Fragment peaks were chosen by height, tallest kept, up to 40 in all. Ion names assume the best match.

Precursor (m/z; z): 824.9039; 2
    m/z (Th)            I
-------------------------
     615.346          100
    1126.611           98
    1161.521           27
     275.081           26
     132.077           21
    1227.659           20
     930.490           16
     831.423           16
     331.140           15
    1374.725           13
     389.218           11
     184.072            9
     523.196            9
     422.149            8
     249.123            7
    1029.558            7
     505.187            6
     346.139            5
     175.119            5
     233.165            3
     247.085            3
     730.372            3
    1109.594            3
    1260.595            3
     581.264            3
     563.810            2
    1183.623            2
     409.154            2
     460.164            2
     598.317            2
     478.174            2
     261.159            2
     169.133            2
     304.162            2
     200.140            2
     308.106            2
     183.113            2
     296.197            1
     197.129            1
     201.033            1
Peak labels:
m/z 615.346: y5
m/z 1126.611: y10
m/z 275.081: b2
m/z 1227.659: y11
m/z 930.490: y8
m/z 831.423: y7
m/z 1374.725: y12
m/z 523.196: b4
m/z 422.149: b3
m/z 249.123: int. FT
m/z 1029.558: y9
m/z 505.187: b4-H2O
m/z 175.119: y1
m/z 247.085: a2
m/z 730.372: y6
m/z 1109.594: y10-NH3
m/z 563.810: y10++
m/z 409.154: int. C(cam)FT
m/z 598.317: y5-NH3
m/z 169.133: int. PV-CO
m/z 304.162: y2
m/z 308.106: int. C(cam)F
m/z 296.197: int. PVV
m/z 197.129: int. PV
Possible sequences:
1) (cam)-GC(cam)FTPVVTDPITER: very likely, 85%
2) none of these: long shot, 15%
Modified residues: carbamidomethylation on the N-terminus and carbamidomethylation on C2 | Calculated monoisotopic mass: 1647.7927 Da | Precursor mass error: +0.4 ppm | Share of listed intensity explained: 77% | Observed mass: 1647.793 Da

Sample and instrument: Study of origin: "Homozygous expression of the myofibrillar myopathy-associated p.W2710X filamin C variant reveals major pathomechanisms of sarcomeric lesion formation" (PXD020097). The sample derives from Mus musculus. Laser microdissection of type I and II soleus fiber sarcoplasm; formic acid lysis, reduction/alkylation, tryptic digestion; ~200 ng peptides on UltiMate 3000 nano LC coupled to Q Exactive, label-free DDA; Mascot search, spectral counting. Experimental condition: material: soleus muscle fiber sarcoplasm, laser-microdissected; extract: tryptic digest. enzyme=trypsin. MS used: Q Exactive.